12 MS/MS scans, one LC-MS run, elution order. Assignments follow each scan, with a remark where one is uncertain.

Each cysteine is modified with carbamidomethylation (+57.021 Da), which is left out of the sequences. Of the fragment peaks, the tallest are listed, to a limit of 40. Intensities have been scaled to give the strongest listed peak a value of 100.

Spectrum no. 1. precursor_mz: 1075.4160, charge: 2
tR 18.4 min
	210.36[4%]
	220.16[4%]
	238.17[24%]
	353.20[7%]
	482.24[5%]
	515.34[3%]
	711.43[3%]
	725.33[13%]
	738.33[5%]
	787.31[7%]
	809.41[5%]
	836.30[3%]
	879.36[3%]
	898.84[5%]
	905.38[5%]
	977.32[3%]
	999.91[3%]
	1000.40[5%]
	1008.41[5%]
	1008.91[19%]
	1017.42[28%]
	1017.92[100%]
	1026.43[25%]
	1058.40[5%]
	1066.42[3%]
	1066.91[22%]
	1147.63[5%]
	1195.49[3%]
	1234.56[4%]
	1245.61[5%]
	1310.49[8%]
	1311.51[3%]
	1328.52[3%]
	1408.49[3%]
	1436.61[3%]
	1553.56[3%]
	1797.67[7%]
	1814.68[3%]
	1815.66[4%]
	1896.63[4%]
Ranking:
1) QNGSNDSDR[Label:13C(6)]YS[Phospho]DNEEDSK[Label:2H(4)], 60%
2) QNGSNDS[Phospho]DR[Label:13C(6)]YSDNEEDSK[Label:2H(4)], 25%
3) QNGS[Phospho]NDSDR[Label:13C(6)]YSDNEEDSK[Label:2H(4)], 5%
These differ only in where the modification sits.
Protein's organism: Homo sapiens
Measured neutral mass: 2148.817 Da
Annotation for the first candidate:
	210.36[4%] = ?
	220.16[4%] = y2-H2O
	238.17[24%] = y2
	353.20[7%] = y3
	482.24[5%] = y4
	515.34[3%] = ?
	711.43[3%] = ?
	725.33[13%] = y6
	738.33[5%] = ?
	787.31[7%] = ?
	809.41[5%] = ?
	836.30[3%] = ?
	879.36[3%] = ?
	898.84[5%] = ?
	905.38[5%] = y16-H3PO4(2+)
	977.32[3%] = ?
	999.91[3%] = ?
	1000.40[5%] = ?
	1008.41[5%] = ?
	1008.91[19%] = ?
	1017.42[28%] = ?
	1017.92[100%] = ?
	1026.43[25%] = prec-H3PO4(2+)
	1058.40[5%] = ?
	1066.42[3%] = prec-H2O(2+)
	1066.91[22%] = prec-NH3(2+)
	1147.63[5%] = ?
	1195.49[3%] = ?
	1234.56[4%] = y10-H3PO4
	1245.61[5%] = ?
	1310.49[8%] = b11
	1311.51[3%] = ?
	1328.52[3%] = ?
	1408.49[3%] = b12-NH3
	1436.61[3%] = y12-H3PO4
	1553.56[3%] = ?
	1797.67[7%] = ?
	1814.68[3%] = b16-H3PO4
	1815.66[4%] = ?
	1896.63[4%] = ?

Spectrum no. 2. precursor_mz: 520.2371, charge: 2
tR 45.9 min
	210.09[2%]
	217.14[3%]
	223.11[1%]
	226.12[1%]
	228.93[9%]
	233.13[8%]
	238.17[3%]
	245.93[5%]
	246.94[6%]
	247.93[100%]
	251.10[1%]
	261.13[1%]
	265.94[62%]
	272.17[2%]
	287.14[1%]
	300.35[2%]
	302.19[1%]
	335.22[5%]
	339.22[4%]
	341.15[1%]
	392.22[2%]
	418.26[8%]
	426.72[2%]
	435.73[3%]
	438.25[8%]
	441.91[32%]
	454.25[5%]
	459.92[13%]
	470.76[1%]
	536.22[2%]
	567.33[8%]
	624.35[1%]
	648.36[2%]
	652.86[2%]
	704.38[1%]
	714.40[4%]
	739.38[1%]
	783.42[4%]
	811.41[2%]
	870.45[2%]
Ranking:
1) ASS[Phospho]FLDTSK[Label:2H(4)], 65%
2) AS[Phospho]SFLDTSK[Label:2H(4)], 25%
These differ only in where the modification sits.
Protein's organism: Homo sapiens
Measured neutral mass: 1038.460 Da
Annotation for the first candidate:
	210.09[2%] = ?
	217.14[3%] = ?
	223.11[1%] = ?
	226.12[1%] = ?
	228.93[9%] = ?
	233.13[8%] = ?
	238.17[3%] = y2
	245.93[5%] = ?
	246.94[6%] = ?
	247.93[100%] = ?
	251.10[1%] = ?
	261.13[1%] = ?
	265.94[62%] = ?
	272.17[2%] = ?
	287.14[1%] = ?
	300.35[2%] = ?
	302.19[1%] = ?
	335.22[5%] = ?
	339.22[4%] = y3
	341.15[1%] = ?
	392.22[2%] = y7-H3PO4(2+)
	418.26[8%] = ?
	426.72[2%] = ?
	435.73[3%] = y8-H3PO4(2+)
	438.25[8%] = ?
	441.91[32%] = ?
	454.25[5%] = y4
	459.92[13%] = ?
	470.76[1%] = ?
	536.22[2%] = ?
	567.33[8%] = y5
	624.35[1%] = ?
	648.36[2%] = ?
	652.86[2%] = ?
	704.38[1%] = ?
	714.40[4%] = y6
	739.38[1%] = ?
	783.42[4%] = y7-H3PO4
	811.41[2%] = ?
	870.45[2%] = y8-H3PO4

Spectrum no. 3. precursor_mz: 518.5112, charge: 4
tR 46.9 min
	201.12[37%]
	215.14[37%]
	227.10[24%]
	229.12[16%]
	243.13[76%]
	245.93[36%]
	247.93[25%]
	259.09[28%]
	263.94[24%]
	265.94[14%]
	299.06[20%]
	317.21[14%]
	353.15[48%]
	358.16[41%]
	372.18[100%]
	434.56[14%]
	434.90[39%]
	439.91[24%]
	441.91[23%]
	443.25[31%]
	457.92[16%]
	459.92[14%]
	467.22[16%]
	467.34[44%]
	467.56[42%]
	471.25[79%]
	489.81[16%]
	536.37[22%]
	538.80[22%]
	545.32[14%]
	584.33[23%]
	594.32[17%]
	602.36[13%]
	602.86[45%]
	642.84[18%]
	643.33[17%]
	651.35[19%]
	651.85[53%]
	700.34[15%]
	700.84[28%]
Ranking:
1) IEEVLSPEGS[Phospho]PSK[Label:2H(4)]S[Phospho]PSK[Label:2H(4)]K[Label:2H(4)], 65%
2) IEEVLSPEGSPS[Phospho]K[Label:2H(4)]S[Phospho]PSK[Label:2H(4)]K[Label:2H(4)], 20%
These differ only in where the modification sits.
Protein's organism: Homo sapiens
Measured neutral mass: 2070.016 Da
Annotation for the first candidate:
	201.12[37%] = internal LS
	215.14[37%] = a2
	227.10[24%] = internal PE
	229.12[16%] = internal EV
	243.13[76%] = b2
	245.93[36%] = ?
	247.93[25%] = ?
	259.09[28%] = internal EE
	263.94[24%] = ?
	265.94[14%] = ?
	299.06[20%] = ?
	317.21[14%] = internal PSK[Label:2H(4)]
	353.15[48%] = ?
	358.16[41%] = internal EEV
	372.18[100%] = b3
	434.56[14%] = ?
	434.90[39%] = ?
	439.91[24%] = ?
	441.91[23%] = ?
	443.25[31%] = a4
	457.92[16%] = ?
	459.92[14%] = ?
	467.22[16%] = ?
	467.34[44%] = y4
	467.56[42%] = y12(3+)
	471.25[79%] = b4
	489.81[16%] = ?
	536.37[22%] = y5-H3PO4
	538.80[22%] = y10-H3PO4(2+)
	545.32[14%] = ?
	584.33[23%] = b5
	594.32[17%] = ?
	602.36[13%] = ?
	602.86[45%] = ?
	642.84[18%] = ?
	643.33[17%] = ?
	651.35[19%] = ?
	651.85[53%] = y12-H3PO4(2+)
	700.34[15%] = ?
	700.84[28%] = y12(2+)

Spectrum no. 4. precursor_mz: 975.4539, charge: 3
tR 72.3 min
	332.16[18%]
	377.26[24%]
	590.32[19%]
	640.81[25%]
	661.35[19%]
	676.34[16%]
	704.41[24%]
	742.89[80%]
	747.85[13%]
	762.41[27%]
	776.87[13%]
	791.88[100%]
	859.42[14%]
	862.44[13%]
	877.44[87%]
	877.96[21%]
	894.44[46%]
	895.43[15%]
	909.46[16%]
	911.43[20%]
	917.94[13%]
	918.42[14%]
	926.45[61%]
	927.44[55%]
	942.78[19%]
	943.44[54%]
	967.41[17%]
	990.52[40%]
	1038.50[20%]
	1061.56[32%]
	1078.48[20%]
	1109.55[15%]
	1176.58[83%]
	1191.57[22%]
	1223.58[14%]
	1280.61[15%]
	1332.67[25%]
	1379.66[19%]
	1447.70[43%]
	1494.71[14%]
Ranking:
1) YS[Phospho]VLQQHAEANGVDGVDALDTASHTNK[Label:2H(4)], 99%
Calculated mass: 2923.3287 Da
Protein's organism: Homo sapiens
Measured neutral mass: 2923.340 Da
Annotation:
	332.16[18%] = b3-H3PO4
	377.26[24%] = ?
	590.32[19%] = y5
	640.81[25%] = b12-H3PO4(2+)
	661.35[19%] = ?
	676.34[16%] = ?
	704.41[24%] = ?
	742.89[80%] = ?
	747.85[13%] = b14-H3PO4(2+)
	762.41[27%] = y7
	776.87[13%] = ?
	791.88[100%] = ?
	859.42[14%] = y17(2+)
	862.44[13%] = ?
	877.44[87%] = y8
	877.96[21%] = ?
	894.44[46%] = ?
	895.43[15%] = ?
	909.46[16%] = b8-H3PO4
	911.43[20%] = ?
	917.94[13%] = ?
	918.42[14%] = ?
	926.45[61%] = ?
	927.44[55%] = ?
	942.78[19%] = prec-H3PO4(3+)
	943.44[54%] = ?
	967.41[17%] = ?
	990.52[40%] = y9
	1038.50[20%] = b9-H3PO4
	1061.56[32%] = y10
	1078.48[20%] = ?
	1109.55[15%] = b10-H3PO4
	1176.58[83%] = y11
	1191.57[22%] = y23(2+)
	1223.58[14%] = b11-H3PO4
	1280.61[15%] = b12-H3PO4
	1332.67[25%] = y13
	1379.66[19%] = b13-H3PO4
	1447.70[43%] = y14
	1494.71[14%] = b14-H3PO4

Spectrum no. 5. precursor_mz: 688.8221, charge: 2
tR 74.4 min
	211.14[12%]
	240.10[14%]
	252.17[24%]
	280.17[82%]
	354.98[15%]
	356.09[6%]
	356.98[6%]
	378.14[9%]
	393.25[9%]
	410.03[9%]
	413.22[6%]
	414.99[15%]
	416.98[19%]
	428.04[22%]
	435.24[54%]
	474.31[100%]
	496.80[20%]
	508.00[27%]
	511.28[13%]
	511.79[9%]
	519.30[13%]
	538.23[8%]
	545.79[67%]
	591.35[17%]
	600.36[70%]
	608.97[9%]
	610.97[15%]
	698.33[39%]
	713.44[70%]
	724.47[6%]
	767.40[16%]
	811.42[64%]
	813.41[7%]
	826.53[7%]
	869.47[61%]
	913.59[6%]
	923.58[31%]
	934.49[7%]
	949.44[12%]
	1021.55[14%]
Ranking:
1) STS[Phospho]PIIGS[Phospho]PPVR[Label:13C(6)], 85%
Calculated mass: 1375.6245 Da
Protein's organism: Homo sapiens
Measured neutral mass: 1375.630 Da
Annotation:
	211.14[12%] = internal PI
	240.10[14%] = ?
	252.17[24%] = ?
	280.17[82%] = ?
	354.98[15%] = ?
	356.09[6%] = b3
	356.98[6%] = ?
	378.14[9%] = internal S[Phospho]PI
	393.25[9%] = ?
	410.03[9%] = ?
	413.22[6%] = ?
	414.99[15%] = ?
	416.98[19%] = ?
	428.04[22%] = ?
	435.24[54%] = ?
	474.31[100%] = y4
	496.80[20%] = ?
	508.00[27%] = ?
	511.28[13%] = y9(2+)
	511.79[9%] = ?
	519.30[13%] = ?
	538.23[8%] = ?
	545.79[67%] = y10-H3PO4(2+)
	591.35[17%] = ?
	600.36[70%] = y6-H3PO4
	608.97[9%] = ?
	610.97[15%] = ?
	698.33[39%] = y6
	713.44[70%] = y7-H3PO4
	724.47[6%] = ?
	767.40[16%] = ?
	811.42[64%] = y7
	813.41[7%] = ?
	826.53[7%] = y8-H3PO4
	869.47[61%] = ?
	913.59[6%] = ?
	923.58[31%] = y9-H3PO4
	934.49[7%] = ?
	949.44[12%] = ?
	1021.55[14%] = y9

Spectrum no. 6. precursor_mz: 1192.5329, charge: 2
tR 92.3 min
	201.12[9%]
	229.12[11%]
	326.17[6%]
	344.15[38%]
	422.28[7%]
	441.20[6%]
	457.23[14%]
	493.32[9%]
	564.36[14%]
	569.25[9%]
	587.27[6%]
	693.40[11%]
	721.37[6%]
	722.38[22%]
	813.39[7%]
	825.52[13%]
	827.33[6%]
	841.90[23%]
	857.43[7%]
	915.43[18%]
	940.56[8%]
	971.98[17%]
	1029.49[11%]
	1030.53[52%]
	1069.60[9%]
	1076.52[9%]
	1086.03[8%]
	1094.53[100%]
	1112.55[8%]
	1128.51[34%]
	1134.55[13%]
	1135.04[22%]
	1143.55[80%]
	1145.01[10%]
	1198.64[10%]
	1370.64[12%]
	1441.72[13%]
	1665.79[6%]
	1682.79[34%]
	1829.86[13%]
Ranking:
1) QDTLELES[Phospho]PSLTST[Phospho]PVCSQK[Label:2H(4)], 15%
2) QDTLELESPS[Phospho]LTST[Phospho]PVCSQK[Label:2H(4)], 10%
3) QDTLELESPSLTS[Phospho]T[Phospho]PVCSQK[Label:2H(4)], 10%
4) QDTLELES[Phospho]PSLTS[Phospho]TPVCSQK[Label:2H(4)], 5%
These differ only in where the modification sits.
Measured neutral mass: 2383.051 Da
Annotation for the first candidate:
	201.12[9%] = ?
	229.12[11%] = ?
	326.17[6%] = ?
	344.15[38%] = ?
	422.28[7%] = ?
	441.20[6%] = b4-NH3
	457.23[14%] = ?
	493.32[9%] = ?
	564.36[14%] = ?
	569.25[9%] = b5-H2O
	587.27[6%] = b5
	693.40[11%] = ?
	721.37[6%] = ?
	722.38[22%] = y6
	813.39[7%] = ?
	825.52[13%] = ?
	827.33[6%] = ?
	841.90[23%] = ?
	857.43[7%] = ?
	915.43[18%] = ?
	940.56[8%] = ?
	971.98[17%] = ?
	1029.49[11%] = ?
	1030.53[52%] = ?
	1069.60[9%] = ?
	1076.52[9%] = ?
	1086.03[8%] = ?
	1094.53[100%] = ?
	1112.55[8%] = ?
	1128.51[34%] = ?
	1134.55[13%] = ?
	1135.04[22%] = ?
	1143.55[80%] = prec-H3PO4(2+)
	1145.01[10%] = ?
	1198.64[10%] = ?
	1370.64[12%] = y12-H2O
	1441.72[13%] = ?
	1665.79[6%] = ?
	1682.79[34%] = ?
	1829.86[13%] = ?

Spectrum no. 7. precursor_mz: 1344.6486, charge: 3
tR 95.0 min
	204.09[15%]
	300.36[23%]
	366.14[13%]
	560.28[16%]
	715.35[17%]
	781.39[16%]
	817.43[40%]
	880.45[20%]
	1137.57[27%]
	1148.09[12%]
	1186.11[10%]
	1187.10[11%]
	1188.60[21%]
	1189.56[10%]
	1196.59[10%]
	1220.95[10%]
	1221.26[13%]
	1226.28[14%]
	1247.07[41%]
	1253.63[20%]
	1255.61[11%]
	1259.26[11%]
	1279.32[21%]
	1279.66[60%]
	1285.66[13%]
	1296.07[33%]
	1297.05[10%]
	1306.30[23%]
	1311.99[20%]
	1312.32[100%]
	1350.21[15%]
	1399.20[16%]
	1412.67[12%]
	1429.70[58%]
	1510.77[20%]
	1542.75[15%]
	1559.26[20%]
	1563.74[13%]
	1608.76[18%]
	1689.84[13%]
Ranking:
1) AVSPPHLDGPPS[Phospho]PR[Label:13C(6)]S[Phospho]PVIGSEVFLPNSNHVASGAGEAGR[Label:13C(6)], 55%
Measured neutral mass: 4030.924 Da
Annotation:
	204.09[15%] = ?
	300.36[23%] = ?
	366.14[13%] = ?
	560.28[16%] = internal PPHLD
	715.35[17%] = y15(2+)
	781.39[16%] = y9
	817.43[40%] = b8
	880.45[20%] = y10
	1137.57[27%] = y23(2+)
	1148.09[12%] = ?
	1186.11[10%] = y24(2+)
	1187.10[11%] = ?
	1188.60[21%] = ?
	1189.56[10%] = ?
	1196.59[10%] = b23-H3PO4(2+)
	1220.95[10%] = ?
	1221.26[13%] = ?
	1226.28[14%] = ?
	1247.07[41%] = ?
	1253.63[20%] = ?
	1255.61[11%] = ?
	1259.26[11%] = ?
	1279.32[21%] = ?
	1279.66[60%] = ?
	1285.66[13%] = ?
	1296.07[33%] = ?
	1297.05[10%] = ?
	1306.30[23%] = ?
	1311.99[20%] = prec-H3PO4(3+)
	1312.32[100%] = ?
	1350.21[15%] = y27-H3PO4(2+)
	1399.20[16%] = y27(2+)
	1412.67[12%] = y15-NH3
	1429.70[58%] = y15
	1510.77[20%] = ?
	1542.75[15%] = y16
	1559.26[20%] = y31-H3PO4(2+)
	1563.74[13%] = b15-H3PO4
	1608.76[18%] = ?
	1689.84[13%] = y17

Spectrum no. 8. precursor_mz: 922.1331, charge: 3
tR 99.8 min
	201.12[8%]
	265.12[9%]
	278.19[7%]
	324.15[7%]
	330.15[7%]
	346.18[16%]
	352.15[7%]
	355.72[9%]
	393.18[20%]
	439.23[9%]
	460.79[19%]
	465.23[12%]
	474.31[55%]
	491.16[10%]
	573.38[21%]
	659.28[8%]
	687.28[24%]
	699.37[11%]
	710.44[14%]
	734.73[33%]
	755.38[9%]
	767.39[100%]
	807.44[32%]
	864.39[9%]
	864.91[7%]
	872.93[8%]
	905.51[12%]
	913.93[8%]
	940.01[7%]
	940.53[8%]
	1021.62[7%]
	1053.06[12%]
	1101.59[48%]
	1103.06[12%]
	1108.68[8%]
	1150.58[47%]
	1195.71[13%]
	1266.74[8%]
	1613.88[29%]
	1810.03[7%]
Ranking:
1) ISYTPPES[Phospho]PVPSYASSTPLHVPVPR[Label:13C(6)], 99%
Calculated mass: 2763.3616 Da
Protein's organism: Homo sapiens
Measured neutral mass: 2763.377 Da
Annotation:
	201.12[8%] = b2
	265.12[9%] = internal YT
	278.19[7%] = y2
	324.15[7%] = internal PPE
	330.15[7%] = ?
	346.18[16%] = b3-H2O
	352.15[7%] = internal SYT
	355.72[9%] = y6(2+)
	393.18[20%] = ?
	439.23[9%] = ?
	460.79[19%] = y8(2+)
	465.23[12%] = b4
	474.31[55%] = y4
	491.16[10%] = internal PPES[Phospho]
	573.38[21%] = y5
	659.28[8%] = ?
	687.28[24%] = internal PPES[Phospho]PV
	699.37[11%] = ?
	710.44[14%] = y6
	734.73[33%] = ?
	755.38[9%] = ?
	767.39[100%] = ?
	807.44[32%] = y15(2+)
	864.39[9%] = ?
	864.91[7%] = ?
	872.93[8%] = ?
	905.51[12%] = y17(2+)
	913.93[8%] = ?
	940.01[7%] = y18-H3PO4(2+)
	940.53[8%] = ?
	1021.62[7%] = y9
	1053.06[12%] = y20-H3PO4(2+)
	1101.59[48%] = y21-H3PO4(2+)
	1103.06[12%] = ?
	1108.68[8%] = y10
	1150.58[47%] = y21(2+)
	1195.71[13%] = y11
	1266.74[8%] = y12
	1613.88[29%] = y15
	1810.03[7%] = ?

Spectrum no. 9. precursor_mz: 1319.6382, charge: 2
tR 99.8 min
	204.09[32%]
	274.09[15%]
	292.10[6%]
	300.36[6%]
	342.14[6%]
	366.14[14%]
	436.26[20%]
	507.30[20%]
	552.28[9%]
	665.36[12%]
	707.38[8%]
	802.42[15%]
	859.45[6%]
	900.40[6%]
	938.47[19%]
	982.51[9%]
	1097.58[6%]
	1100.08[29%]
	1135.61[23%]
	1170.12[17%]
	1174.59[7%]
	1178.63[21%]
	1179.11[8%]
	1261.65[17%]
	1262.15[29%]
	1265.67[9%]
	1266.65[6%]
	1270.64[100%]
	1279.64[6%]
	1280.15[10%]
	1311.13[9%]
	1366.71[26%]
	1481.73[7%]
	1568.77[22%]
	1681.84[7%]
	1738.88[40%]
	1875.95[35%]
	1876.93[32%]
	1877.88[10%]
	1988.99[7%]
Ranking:
1) S[Phospho]NSAPLIHGLSDTSPVFQAEAPSAR[Label:13C(6)], 70%
2) SNS[Phospho]APLIHGLSDTSPVFQAEAPSAR[Label:13C(6)], 30%
These differ only in where the modification sits.
Protein's organism: Homo sapiens
Measured neutral mass: 2637.262 Da
Annotation for the first candidate:
	204.09[32%] = ?
	274.09[15%] = ?
	292.10[6%] = ?
	300.36[6%] = ?
	342.14[6%] = b4-H3PO4
	366.14[14%] = ?
	436.26[20%] = y4
	507.30[20%] = y5
	552.28[9%] = b6-H3PO4
	665.36[12%] = b7-H3PO4
	707.38[8%] = y7
	802.42[15%] = b8-H3PO4
	859.45[6%] = b9-H3PO4
	900.40[6%] = b8
	938.47[19%] = y18(2+)
	982.51[9%] = y9
	1097.58[6%] = ?
	1100.08[29%] = y21(2+)
	1135.61[23%] = y22(2+)
	1170.12[17%] = y23-H2O(2+)
	1174.59[7%] = b12-H3PO4
	1178.63[21%] = y11
	1179.11[8%] = y23(2+)
	1261.65[17%] = ?
	1262.15[29%] = ?
	1265.67[9%] = y12
	1266.65[6%] = ?
	1270.64[100%] = prec-H3PO4(2+)
	1279.64[6%] = ?
	1280.15[10%] = ?
	1311.13[9%] = prec-NH3(2+)
	1366.71[26%] = y13
	1481.73[7%] = y14
	1568.77[22%] = y15
	1681.84[7%] = y16
	1738.88[40%] = y17
	1875.95[35%] = y18
	1876.93[32%] = ?
	1877.88[10%] = ?
	1988.99[7%] = ?

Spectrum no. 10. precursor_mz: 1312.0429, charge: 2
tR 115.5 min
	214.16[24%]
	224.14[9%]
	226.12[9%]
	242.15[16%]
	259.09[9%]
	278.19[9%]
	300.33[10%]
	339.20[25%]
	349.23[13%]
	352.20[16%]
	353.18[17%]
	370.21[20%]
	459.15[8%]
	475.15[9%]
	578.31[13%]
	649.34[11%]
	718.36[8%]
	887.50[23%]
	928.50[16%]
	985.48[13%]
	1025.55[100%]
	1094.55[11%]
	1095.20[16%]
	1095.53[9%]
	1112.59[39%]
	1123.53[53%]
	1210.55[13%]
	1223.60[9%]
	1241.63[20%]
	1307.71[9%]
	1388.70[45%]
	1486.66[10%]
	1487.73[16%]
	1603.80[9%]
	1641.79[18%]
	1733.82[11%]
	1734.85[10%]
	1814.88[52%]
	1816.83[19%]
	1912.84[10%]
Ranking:
1) EEMSSM[Oxidation]PDDVFESPPLS[Phospho]ASYFR[Label:13C(6)], 70%
2) EEM[Oxidation]SSMPDDVFESPPLS[Phospho]ASYFR[Label:13C(6)], 20%
These differ only in where the modification sits.
Protein's organism: Homo sapiens
Measured neutral mass: 2622.071 Da
Annotation for the first candidate:
	214.16[24%] = ?
	224.14[9%] = ?
	226.12[9%] = ?
	242.15[16%] = ?
	259.09[9%] = b2
	278.19[9%] = ?
	300.33[10%] = ?
	339.20[25%] = ?
	349.23[13%] = ?
	352.20[16%] = ?
	353.18[17%] = ?
	370.21[20%] = ?
	459.15[8%] = b4-H2O
	475.15[9%] = internal M[Oxidation]PDD
	578.31[13%] = y4
	649.34[11%] = y5
	718.36[8%] = y6-H3PO4
	887.50[23%] = ?
	928.50[16%] = y8-H3PO4
	985.48[13%] = ?
	1025.55[100%] = y9-H3PO4
	1094.55[11%] = ?
	1095.20[16%] = ?
	1095.53[9%] = ?
	1112.59[39%] = y10-H3PO4
	1123.53[53%] = y9
	1210.55[13%] = y10
	1223.60[9%] = ?
	1241.63[20%] = y11-H3PO4
	1307.71[9%] = ?
	1388.70[45%] = y12-H3PO4
	1486.66[10%] = y12
	1487.73[16%] = ?
	1603.80[9%] = ?
	1641.79[18%] = ?
	1733.82[11%] = ?
	1734.85[10%] = ?
	1814.88[52%] = y16-H3PO4
	1816.83[19%] = ?
	1912.84[10%] = y16

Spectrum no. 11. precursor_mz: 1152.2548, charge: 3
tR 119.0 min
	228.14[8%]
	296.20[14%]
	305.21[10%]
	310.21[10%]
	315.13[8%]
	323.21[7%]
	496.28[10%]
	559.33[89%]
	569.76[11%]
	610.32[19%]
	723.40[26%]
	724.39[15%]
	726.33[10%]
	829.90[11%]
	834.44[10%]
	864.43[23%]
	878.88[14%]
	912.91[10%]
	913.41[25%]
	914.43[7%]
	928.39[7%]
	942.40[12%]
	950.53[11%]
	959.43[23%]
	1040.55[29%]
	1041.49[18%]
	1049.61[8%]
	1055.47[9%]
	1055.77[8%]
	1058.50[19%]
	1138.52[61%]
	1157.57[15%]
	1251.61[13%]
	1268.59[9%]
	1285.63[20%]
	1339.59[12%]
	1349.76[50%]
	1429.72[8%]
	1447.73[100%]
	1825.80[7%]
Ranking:
1) ATMAQNENVVVQPVVAENIPVIPLSDS[Phospho]PPPSR[Label:13C(6)], 90%
Calculated mass: 3453.7311 Da
Protein's organism: Homo sapiens
Measured neutral mass: 3453.743 Da
Annotation:
	228.14[8%] = internal VQ
	296.20[14%] = internal PVV
	305.21[10%] = ?
	310.21[10%] = internal IPV
	315.13[8%] = internal AEN
	323.21[7%] = ?
	496.28[10%] = internal PVVAE
	559.33[89%] = y5
	569.76[11%] = y10(2+)
	610.32[19%] = internal PVVAEN
	723.40[26%] = ?
	724.39[15%] = ?
	726.33[10%] = y6
	829.90[11%] = ?
	834.44[10%] = ?
	864.43[23%] = ?
	878.88[14%] = ?
	912.91[10%] = ?
	913.41[25%] = ?
	914.43[7%] = ?
	928.39[7%] = y8
	942.40[12%] = b9-NH3
	950.53[11%] = ?
	959.43[23%] = b9
	1040.55[29%] = y10-H3PO4
	1041.49[18%] = ?
	1049.61[8%] = ?
	1055.47[9%] = ?
	1055.77[8%] = ?
	1058.50[19%] = b10
	1138.52[61%] = y10
	1157.57[15%] = b11
	1251.61[13%] = y11
	1268.59[9%] = b12-NH3
	1285.63[20%] = b12
	1339.59[12%] = ?
	1349.76[50%] = y13-H3PO4
	1429.72[8%] = y13-H2O
	1447.73[100%] = y13
	1825.80[7%] = ?

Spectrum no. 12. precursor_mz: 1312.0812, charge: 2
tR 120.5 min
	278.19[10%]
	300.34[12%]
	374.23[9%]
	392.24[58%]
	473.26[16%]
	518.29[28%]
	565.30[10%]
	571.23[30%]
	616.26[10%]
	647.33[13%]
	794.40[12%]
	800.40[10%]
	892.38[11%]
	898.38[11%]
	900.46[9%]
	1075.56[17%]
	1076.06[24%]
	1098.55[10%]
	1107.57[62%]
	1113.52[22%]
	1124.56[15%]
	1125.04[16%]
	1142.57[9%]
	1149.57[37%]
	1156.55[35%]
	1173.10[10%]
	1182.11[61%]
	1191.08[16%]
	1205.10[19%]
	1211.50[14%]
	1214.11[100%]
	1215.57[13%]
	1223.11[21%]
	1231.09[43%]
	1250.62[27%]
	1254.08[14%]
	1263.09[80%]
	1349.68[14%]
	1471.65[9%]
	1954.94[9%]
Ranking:
1) SGS[Phospho]PR[Label:13C(6)]PTEPTDFLM[Oxidation]LFEGS[Phospho]PSGK[Label:2H(4)], 75%
2) S[Phospho]GSPR[Label:13C(6)]PTEPTDFLM[Oxidation]LFEGS[Phospho]PSGK[Label:2H(4)], 15%
These differ only in where the modification sits.
Protein's organism: Homo sapiens
Measured neutral mass: 2622.148 Da
Annotation for the first candidate:
	278.19[10%] = ?
	300.34[12%] = ?
	374.23[9%] = y4-H2O
	392.24[58%] = y4
	473.26[16%] = b5-H3PO4
	518.29[28%] = y6-H3PO4
	565.30[10%] = ?
	571.23[30%] = b5
	616.26[10%] = y6
	647.33[13%] = y7-H3PO4
	794.40[12%] = y8-H3PO4
	800.40[10%] = b8-H3PO4
	892.38[11%] = y8
	898.38[11%] = b8
	900.46[9%] = ?
	1075.56[17%] = ?
	1076.06[24%] = ?
	1098.55[10%] = ?
	1107.57[62%] = y20-H3PO4(2+)
	1113.52[22%] = b11-H3PO4
	1124.56[15%] = ?
	1125.04[16%] = ?
	1142.57[9%] = ?
	1149.57[37%] = ?
	1156.55[35%] = y20(2+)
	1173.10[10%] = ?
	1182.11[61%] = ?
	1191.08[16%] = ?
	1205.10[19%] = ?
	1211.50[14%] = b11
	1214.11[100%] = ?
	1215.57[13%] = ?
	1223.11[21%] = ?
	1231.09[43%] = ?
	1250.62[27%] = ?
	1254.08[14%] = ?
	1263.09[80%] = prec-H3PO4(2+)
	1349.68[14%] = ?
	1471.65[9%] = b13
	1954.94[9%] = y18-H3PO4

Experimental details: Species of origin: Homo sapiens. The study asks why CD22BBz CAR T-cells respond poorly to antigen-low leukemia, using SILAC phosphoproteomics. CD22BBz CAR Jurkat cells were co-incubated for 15 minutes with NALM6 cells expressing wild-type or low CD22. Heavy and light CAR-Jurkat cells were mixed per replicate, with label-flip in two of four replicates. Sample conditions: strain: Jurkat (CD22BBz CAR clone) co-incubated with NALM6; material: cells; time: 15 min co-incubation; extract: phosphopeptides (TiO2 and Fe-NTA enrichment); fraction: high pH fraction 11. The enzyme used for digestion was trypsin. The mass spectrometer used was Q Exactive HF-X, with HCD as the fragmentation method.